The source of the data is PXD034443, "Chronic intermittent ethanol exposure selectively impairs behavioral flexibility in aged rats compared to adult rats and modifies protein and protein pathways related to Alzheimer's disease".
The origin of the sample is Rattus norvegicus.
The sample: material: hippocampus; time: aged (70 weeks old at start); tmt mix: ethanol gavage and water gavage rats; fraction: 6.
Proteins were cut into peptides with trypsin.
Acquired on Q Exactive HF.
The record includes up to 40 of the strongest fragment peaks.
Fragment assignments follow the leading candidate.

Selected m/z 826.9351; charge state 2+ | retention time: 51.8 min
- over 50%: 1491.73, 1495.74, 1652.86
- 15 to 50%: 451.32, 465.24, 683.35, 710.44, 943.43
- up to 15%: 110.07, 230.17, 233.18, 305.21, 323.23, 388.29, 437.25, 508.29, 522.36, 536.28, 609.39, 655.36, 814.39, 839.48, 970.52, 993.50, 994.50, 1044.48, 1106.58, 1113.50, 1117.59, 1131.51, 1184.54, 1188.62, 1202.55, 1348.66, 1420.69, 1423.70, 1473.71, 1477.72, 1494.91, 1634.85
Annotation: 451.32: y1 +K(tmtpro), 522.36: y2 +A, 609.39: y3 +S, 710.44: y4 +T, 839.48: y5 +E, 970.52: y6 +M, 1117.59: y7 +F, 1188.62: y8 +A, 465.24: b1 +(tmtpro)-C(cam), 536.28: b2 +A, 683.35: b3 +F, 814.39: b4 +M, 943.43: b5 +E, 1044.48: b6 +T, 1131.51: b7 +S, 1202.55: b8 +A, 1113.50: b7-18, 1184.54: b8-18, 437.25: a1, 508.29: a2, 655.36: a3, 1652.86: precursor, 305.21: cleaved tag
Plausible peptides:
1. (tmtpro)-C(cam)AFMETSAK(tmtpro) | high
Mods: a TMTpro tag on the N-terminus, carbamidomethylation on C1 and a TMTpro tag on K9
Calculated mass: 1651.8559 Da
Cleavages seen: 8 of 8
Measured neutral mass: 1651.856 Da